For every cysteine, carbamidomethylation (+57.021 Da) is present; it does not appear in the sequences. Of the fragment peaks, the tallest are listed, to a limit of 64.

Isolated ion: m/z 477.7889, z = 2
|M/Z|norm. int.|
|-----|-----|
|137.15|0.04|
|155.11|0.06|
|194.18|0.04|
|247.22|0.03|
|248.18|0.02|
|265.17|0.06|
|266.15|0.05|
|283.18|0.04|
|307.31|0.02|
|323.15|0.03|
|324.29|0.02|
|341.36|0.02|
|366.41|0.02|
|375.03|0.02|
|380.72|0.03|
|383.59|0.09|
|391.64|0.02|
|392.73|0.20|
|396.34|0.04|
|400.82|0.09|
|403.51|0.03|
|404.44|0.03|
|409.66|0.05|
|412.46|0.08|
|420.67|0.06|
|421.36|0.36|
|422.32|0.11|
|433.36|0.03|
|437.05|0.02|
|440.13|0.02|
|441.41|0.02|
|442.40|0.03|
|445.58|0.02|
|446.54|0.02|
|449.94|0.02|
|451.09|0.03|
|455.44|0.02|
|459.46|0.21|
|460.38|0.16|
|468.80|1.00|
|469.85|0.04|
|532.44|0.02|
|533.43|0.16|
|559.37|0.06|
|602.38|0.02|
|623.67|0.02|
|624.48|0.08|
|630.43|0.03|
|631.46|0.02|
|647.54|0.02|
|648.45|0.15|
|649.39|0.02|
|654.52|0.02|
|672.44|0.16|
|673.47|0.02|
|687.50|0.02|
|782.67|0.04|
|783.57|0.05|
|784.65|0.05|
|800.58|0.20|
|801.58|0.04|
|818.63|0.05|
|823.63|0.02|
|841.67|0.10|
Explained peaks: 155.11 -> y1 +K(+8.01), 283.18 -> y2 +Q, 396.34 -> y3 +I, 533.43 -> y4 +H, 648.45 -> y5 +D, 784.65 -> y6 +K(+8.01), 392.73 -> y6^2, 841.67 -> y7 +G, 421.36 -> y7^2, 559.37 -> b5, 672.44 -> b6 +I, 800.58 -> b7 +Q, 400.82 -> b7^2, 137.15 -> y1-18, 265.17 -> y2-18, 630.43 -> y5-18, 654.52 -> b6-18, 783.57 -> b7-17, 468.80 -> parent-18^2, 649.39 -> y5 M+1, 673.47 -> b6 M+1, 801.58 -> b7 M+1
Top candidate: IGK(+8.01)DHIQK(+8.01)
Confidence: 99%
Other possibilities: none close
Modified residues: a heavy SILAC label on K3 and a heavy SILAC label on K8; Chemical formula: C29[13C]12H71N9[15N]4O12; Matched intensity: 64%; Bonds covered: 7 of 7; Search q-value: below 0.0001; From protein: Uncharacterized protein (NWMN_0948, A0A0H3KFN5); Location: 164-171; Neutral mass: 953.563 Da; Order not fixed by the main ion series: none

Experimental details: Source organism: Staphylococcus aureus subsp. aureus str. Newman. Proteolysis: trypsin. The fragmentation method was CID. Expect fragment mass errors of up to 0.5 m/z.